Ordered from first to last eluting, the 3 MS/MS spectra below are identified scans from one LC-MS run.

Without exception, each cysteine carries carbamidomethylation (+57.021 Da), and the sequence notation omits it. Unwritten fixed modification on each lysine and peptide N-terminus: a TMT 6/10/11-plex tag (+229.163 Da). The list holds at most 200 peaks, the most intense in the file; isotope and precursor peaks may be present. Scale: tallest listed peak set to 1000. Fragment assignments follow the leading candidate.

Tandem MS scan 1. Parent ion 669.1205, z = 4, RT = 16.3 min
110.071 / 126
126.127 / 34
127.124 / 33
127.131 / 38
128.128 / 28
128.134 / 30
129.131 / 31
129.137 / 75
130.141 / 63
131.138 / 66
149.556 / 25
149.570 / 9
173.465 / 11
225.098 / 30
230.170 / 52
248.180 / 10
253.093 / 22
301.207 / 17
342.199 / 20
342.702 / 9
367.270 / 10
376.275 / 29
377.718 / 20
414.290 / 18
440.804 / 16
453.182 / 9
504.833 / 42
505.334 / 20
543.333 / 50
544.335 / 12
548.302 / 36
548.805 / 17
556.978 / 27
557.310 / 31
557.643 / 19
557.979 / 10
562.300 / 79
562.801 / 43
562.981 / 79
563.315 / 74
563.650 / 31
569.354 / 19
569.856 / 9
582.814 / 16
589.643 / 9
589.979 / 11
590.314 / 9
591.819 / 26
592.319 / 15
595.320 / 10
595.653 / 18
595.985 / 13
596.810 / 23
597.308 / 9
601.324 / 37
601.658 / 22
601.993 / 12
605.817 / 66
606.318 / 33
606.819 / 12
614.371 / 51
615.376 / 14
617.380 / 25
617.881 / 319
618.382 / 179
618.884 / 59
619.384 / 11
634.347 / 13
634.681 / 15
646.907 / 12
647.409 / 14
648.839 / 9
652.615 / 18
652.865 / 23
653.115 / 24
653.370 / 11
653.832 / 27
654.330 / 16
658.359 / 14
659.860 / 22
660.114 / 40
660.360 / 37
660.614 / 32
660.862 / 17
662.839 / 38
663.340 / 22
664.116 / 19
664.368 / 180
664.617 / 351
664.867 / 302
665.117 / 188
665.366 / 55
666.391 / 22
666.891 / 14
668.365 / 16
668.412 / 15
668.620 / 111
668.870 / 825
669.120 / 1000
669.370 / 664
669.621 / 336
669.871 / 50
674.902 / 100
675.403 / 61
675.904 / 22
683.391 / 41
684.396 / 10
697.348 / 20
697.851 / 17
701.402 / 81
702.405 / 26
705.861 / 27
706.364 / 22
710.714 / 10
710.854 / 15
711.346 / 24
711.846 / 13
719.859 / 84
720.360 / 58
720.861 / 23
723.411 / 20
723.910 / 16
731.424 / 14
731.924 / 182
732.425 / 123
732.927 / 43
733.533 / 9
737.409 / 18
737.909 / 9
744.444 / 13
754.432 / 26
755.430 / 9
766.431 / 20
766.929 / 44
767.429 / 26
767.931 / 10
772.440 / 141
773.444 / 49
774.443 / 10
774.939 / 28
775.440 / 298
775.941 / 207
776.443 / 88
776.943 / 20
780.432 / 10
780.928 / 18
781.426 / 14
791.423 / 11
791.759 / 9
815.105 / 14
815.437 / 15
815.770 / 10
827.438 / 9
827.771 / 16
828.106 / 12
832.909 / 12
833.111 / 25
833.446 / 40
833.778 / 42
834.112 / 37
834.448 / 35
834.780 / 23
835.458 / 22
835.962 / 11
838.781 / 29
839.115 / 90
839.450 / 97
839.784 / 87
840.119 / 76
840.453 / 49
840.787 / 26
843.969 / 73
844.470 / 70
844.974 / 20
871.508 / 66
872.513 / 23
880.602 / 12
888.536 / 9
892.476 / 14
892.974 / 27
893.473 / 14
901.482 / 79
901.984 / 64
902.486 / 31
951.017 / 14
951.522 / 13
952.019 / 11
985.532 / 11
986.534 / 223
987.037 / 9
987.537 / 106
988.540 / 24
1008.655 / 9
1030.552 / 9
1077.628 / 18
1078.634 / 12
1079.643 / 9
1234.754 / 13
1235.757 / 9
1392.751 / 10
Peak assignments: y1 +K 376.275, y2 +K 733.533, y2^2 367.270, y3 +F 880.602, y3^2 440.804, y4 +Q 1008.655, y4^2 504.833, y5^2 +E 569.354, y6 +P 1234.754, y6^2 617.881, y7^2 +N 674.902, y8^2 +N 731.924, y9^2 +S 775.440, y10^2 +H 843.969, y10^3 562.981, y11^2 +D 901.482, y11^3 601.324, y12^2 +V 951.017, y12^3 634.347, y15^3 +ASA 710.714, y17^3 +LE 791.423, b1 +A 301.207, b2 +L 414.290, b3 +E 543.333, b4 +A 614.371, b5 +S 701.402, b6 +A 772.440, b7 +V 871.508, b8 +D 986.534, b9^2 +H 562.300, b10^2 +S 605.817, b11^2 +N 662.839, b12^2 +N 719.859, b14^2 +PE 832.909, y7-17^2 666.391, y8-17^2 723.411, y9-18^2 766.431, y9-17^2 766.929, y11-18^2 892.476, y11-17^2 892.974, b5-18 683.391, b6-18 754.432, b10-18^2 596.810, b11-18^2 653.832, b12-18^2 710.854, b12-17^2 711.346, a6 744.444, parent-18^4 664.368, parent-17^4 664.617, parent^4 668.870, int(HS) 225.098, int(DH) 253.093, int(HSNN) 453.182, int(FK) 505.334, imm. H 110.071, tag ion 230.170, reporter ion 126.127, reporter ion 127.124, reporter ion 127.131, reporter ion 128.128, reporter ion 128.134, reporter ion 129.131, reporter ion 129.137, reporter ion 130.141, reporter ion 131.138, b3+i 544.335, b9^2+i 562.801, y10^3+i 563.315, y10^3+2i 563.650, y5^2+i 569.856, b10-18^2+i 597.308, y11^3+i 601.658, y11^3+2i 601.993, b10^2+i 606.318, b10^2+2i 606.819, b4+i 615.376, y6^2+i 618.382, y6^2+2i 618.884, y6^2+3i 619.384, y12^3+i 634.681, b11-18^2+i 654.330, b11^2+i 663.340, parent-17^4+i 664.867, parent-17^4+2i 665.117, parent-17^4+3i 665.366, y7-17^2+i 666.891, parent^4+i 669.120, parent^4+2i 669.370, parent^4+3i 669.621, y7^2+i 675.403, y7^2+2i 675.904, b5-18+i 684.396, b5+i 702.405, b12-17^2+i 711.846, b12^2+i 720.360, b12^2+2i 720.861, y8-17^2+i 723.910, y8^2+i 732.425, y8^2+2i 732.927, b6-18+i 755.430, y9-17^2+i 767.429, y9-17^2+2i 767.931, b6+i 773.444, b6+2i 774.443, y9^2+i 775.941, y9^2+2i 776.443, y9^2+3i 776.943, y17^3+i 791.759, y10^2+i 844.470, y10^2+2i 844.974, b7+i 872.513, y11-17^2+i 893.473, y11^2+i 901.984, y11^2+2i 902.486, y12^2+i 951.522, y12^2+2i 952.019, b8+i 987.537, b8+2i 988.540, y6+i 1235.757
Best candidate: ALEASAVDHSNNPEQFKK at M+1, 0.99
Matched intensity: 82%; Protein match: T-complex protein 1 subunit beta (CTHT_0000220, G0RXS5); Location: 137-154; Neutral mass: 2672.453 Da (M+1 peak); Order not shown by the fragments: none

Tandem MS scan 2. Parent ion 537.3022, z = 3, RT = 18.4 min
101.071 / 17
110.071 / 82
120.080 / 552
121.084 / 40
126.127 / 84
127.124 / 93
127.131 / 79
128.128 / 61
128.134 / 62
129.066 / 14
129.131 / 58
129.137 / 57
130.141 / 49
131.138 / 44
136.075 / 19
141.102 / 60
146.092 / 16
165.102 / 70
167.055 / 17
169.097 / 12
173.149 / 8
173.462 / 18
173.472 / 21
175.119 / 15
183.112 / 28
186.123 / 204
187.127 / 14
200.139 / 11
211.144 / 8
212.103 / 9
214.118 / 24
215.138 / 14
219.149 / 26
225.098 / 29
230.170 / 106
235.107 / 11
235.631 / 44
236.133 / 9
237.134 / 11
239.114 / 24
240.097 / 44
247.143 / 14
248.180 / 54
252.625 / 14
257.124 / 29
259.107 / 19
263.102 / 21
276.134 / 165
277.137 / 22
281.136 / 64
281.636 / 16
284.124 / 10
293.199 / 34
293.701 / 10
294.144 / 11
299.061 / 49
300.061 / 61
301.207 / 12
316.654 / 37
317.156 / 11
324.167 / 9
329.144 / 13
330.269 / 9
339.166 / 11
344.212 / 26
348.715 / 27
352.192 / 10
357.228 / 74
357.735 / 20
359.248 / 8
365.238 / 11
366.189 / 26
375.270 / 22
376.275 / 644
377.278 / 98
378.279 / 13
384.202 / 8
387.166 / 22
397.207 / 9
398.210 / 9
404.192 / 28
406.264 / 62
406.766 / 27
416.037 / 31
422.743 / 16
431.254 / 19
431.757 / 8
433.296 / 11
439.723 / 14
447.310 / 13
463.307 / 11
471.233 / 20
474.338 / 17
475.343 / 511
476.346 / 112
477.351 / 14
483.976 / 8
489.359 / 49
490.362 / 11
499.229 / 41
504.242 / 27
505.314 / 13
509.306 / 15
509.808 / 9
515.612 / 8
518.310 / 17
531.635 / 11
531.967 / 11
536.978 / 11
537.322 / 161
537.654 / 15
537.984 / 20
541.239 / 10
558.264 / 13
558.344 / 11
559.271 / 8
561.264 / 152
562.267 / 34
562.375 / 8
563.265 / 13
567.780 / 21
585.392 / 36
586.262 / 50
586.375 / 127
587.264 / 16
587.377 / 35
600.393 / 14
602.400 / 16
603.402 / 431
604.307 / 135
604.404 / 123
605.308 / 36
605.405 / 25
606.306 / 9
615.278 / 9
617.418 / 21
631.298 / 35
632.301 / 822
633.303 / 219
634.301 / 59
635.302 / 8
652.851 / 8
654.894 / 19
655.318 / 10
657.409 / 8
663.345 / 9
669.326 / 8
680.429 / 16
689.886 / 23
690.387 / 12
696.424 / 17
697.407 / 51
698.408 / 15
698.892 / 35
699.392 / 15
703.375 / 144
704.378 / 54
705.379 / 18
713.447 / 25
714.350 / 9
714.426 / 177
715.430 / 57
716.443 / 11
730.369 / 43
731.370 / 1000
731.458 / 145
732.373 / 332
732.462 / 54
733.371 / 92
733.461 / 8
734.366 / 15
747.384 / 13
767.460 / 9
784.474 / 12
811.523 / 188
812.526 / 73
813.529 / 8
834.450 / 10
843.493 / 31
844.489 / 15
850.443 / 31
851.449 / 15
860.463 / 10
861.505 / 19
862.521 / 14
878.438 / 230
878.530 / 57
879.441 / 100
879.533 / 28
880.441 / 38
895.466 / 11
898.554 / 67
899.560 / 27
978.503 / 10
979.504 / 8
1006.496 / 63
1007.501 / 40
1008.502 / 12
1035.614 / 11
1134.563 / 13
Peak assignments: y1 +K 376.275, y2 +V 475.343, y3 +Q 603.402, y4 +Q 731.458, y5 +F 878.530, b1 +N 344.212, b2 +C 504.242, b3 +G 561.264, b4 +A 632.301, b5 +V 731.370, b6 +F 878.438, b7 +Q 1006.496, b8 +Q 1134.563, y1-17 359.248, y3-18 585.392, y3-17 586.375, y4-18 713.447, y5-17 861.505, y5-17^2 431.254, b4-17 615.278, b5-17 714.350, a4 604.307, a5 703.375, a6 850.443, a7 978.503, int(GA) 129.066, int(VF-28) 219.149, int(VF) 247.143, int(QQ) 257.124, int(FQ) 276.134, int(FQQ) 404.192, imm. Q 101.071, imm. F 120.080, tag ion 230.170, reporter ion 126.127, reporter ion 127.124, reporter ion 127.131, reporter ion 128.128, reporter ion 128.134, reporter ion 129.131, reporter ion 129.137, reporter ion 130.141, reporter ion 131.138, imm. F+i 121.084, int(FQ)+i 277.137, y1+i 377.278, y1+2i 378.279, y5-17^2+i 431.757, y2+i 476.346, y2+2i 477.351, b3+i 562.267, b3+2i 563.265, y3-17+i 587.377, y3+i 604.404, a4+i 605.308, y3+2i 605.405, a4+2i 606.306, b4+i 633.303, b4+2i 634.301, b4+3i 635.302, a5+i 704.378, a5+2i 705.379, b5+i 732.373, y4+i 732.462, b5+2i 733.371, y4+2i 733.461, a6+i 851.449, b6+i 879.441, y5+i 879.533, b6+2i 880.441, a7+i 979.504, b7+i 1007.501, b7+2i 1008.502
Best candidate: NCGAVFQQVK at M+1, 0.99
Matched intensity: 70%; Protein match: Putative 20S pre-rRNA protein (CTHT_0041360, G0SA85); Location: 160-169; Neutral mass: 1608.885 Da (M+1 peak); Order not shown by the fragments: none

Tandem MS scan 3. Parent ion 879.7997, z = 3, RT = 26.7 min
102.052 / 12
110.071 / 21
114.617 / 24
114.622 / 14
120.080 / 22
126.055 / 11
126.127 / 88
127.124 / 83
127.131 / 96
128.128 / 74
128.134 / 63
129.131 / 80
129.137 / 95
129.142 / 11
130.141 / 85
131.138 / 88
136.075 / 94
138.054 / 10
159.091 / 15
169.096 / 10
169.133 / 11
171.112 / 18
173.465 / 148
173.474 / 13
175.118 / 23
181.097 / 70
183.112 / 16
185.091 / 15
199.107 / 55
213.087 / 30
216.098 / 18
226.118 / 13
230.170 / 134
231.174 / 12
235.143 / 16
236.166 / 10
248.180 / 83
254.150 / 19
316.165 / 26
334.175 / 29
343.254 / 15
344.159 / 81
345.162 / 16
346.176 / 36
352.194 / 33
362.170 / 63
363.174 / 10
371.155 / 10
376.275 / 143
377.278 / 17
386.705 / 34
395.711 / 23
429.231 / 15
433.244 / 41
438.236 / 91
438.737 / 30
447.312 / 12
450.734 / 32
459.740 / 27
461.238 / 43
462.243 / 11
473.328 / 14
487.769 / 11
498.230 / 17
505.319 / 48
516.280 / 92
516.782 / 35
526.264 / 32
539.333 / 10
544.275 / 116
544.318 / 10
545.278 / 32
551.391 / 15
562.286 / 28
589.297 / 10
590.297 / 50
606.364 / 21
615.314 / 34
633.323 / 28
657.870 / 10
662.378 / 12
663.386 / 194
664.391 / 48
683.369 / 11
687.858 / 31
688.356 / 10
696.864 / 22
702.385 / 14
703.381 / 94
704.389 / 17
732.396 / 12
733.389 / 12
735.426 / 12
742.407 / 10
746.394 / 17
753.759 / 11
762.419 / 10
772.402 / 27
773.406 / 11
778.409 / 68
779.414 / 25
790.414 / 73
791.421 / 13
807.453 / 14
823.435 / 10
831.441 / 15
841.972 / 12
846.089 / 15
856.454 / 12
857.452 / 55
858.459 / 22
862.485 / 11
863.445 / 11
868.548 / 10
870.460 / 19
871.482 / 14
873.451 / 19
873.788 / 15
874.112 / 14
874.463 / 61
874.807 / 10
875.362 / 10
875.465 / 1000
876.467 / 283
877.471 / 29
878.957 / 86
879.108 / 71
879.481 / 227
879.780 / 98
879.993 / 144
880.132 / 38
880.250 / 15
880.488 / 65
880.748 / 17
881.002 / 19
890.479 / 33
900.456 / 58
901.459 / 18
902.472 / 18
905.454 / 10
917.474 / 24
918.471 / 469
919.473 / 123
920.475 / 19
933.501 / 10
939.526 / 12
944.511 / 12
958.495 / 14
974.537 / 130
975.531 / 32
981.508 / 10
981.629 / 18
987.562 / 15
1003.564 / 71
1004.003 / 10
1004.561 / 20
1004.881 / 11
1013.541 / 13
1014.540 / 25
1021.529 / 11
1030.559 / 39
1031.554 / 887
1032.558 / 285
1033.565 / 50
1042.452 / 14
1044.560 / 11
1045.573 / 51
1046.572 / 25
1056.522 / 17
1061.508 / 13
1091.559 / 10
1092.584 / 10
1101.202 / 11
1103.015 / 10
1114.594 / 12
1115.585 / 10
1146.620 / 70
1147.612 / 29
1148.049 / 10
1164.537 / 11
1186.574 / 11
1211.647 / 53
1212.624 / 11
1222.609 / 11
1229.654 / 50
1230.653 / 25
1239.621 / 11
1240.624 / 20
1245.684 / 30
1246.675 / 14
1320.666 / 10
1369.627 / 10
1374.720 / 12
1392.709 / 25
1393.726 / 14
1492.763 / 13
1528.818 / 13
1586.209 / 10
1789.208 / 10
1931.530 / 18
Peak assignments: y1 +K 376.275, y2 +E 505.319, y3 +T 606.364, y4 +G 663.386, y5 +N[Deamidated] 778.409, y6 +P 875.465, y6^2 438.236, y7 +V 974.537, y7^2 487.769, y8 +A 1045.573, y9 +T 1146.620, y10 +V 1245.684, b4 590.297, b5 +L 703.381, b6 +S 790.414, b7 +Q 918.471, b8 +I 1031.554, b10 +PT 1229.654, b11 +Y 1392.709, y6-18 857.452, y6-18^2 429.231, y12-17 1492.763, y12-18^2 746.394, b6-18 772.402, b7-18 900.456, b8-18 1013.541, b10-18 1211.647, b10-17 1212.624, a6 762.419, a7 890.479, a8 1003.564, int(AV) 171.112, int(PT-18) 181.097, int(PN[Deamidated]-28) 185.091, int(PT) 199.107, int(PN[Deamidated]) 213.087, int(SQ) 216.098, int(PTY-18) 344.159, int(PTY) 362.170, int(PN[Deamidated]GT) 371.155, int(PTYV) 461.238, int(PTYVT) 562.286, int(PTYVTA) 633.323, imm. Y 136.075, tag ion 230.170, reporter ion 126.127, reporter ion 127.124, reporter ion 127.131, reporter ion 128.128, reporter ion 128.134, reporter ion 129.131, reporter ion 129.137, reporter ion 129.142, reporter ion 130.141, reporter ion 131.138, tag ion+i 231.174, int(PTY-18)+i 345.162, int(PTY)+i 363.174, y1+i 377.278, y6^2+i 438.737, int(PTYV)+i 462.243, y4+i 664.391, b5+i 704.389, b6-18+i 773.406, y5+i 779.414, b6+i 791.421, y6-18+i 858.459, y6+i 876.467, y6+2i 877.471, b7-18+i 901.459, b7+i 919.473, b7+2i 920.475, y7+i 975.531, a8+i 1004.561, b8+i 1032.558, b8+2i 1033.565, y8+i 1046.572, b10+i 1230.653
Best candidate: DGTSLSQIPTYVTAVPN[Deamidated]GTEK, 0.99
Matched intensity: 68%; Protein match: Phosphotransferase (CTHT_0014980, G0S1V6); Location: 39-59; Neutral mass: 2636.377 Da; Order not shown by the fragments: D1-S4, P9-T10

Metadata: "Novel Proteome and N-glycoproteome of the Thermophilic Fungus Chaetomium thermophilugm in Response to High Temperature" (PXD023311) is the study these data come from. The sample was sourced from Thermochaetoides thermophila. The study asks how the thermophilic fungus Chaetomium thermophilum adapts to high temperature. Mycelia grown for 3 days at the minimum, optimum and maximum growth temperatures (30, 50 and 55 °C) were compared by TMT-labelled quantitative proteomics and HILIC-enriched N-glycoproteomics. Conditions of this sample: strain: CGMCC 3.17990; material: mycelium; medium: CCM medium; time: 3 days growth; temperature: 30, 50 and 55 °C mixed in one TMT set; fraction: 17. Protease for the digest: trypsin. The instrument was Q Exactive Plus, and the fragmentation method was HCD.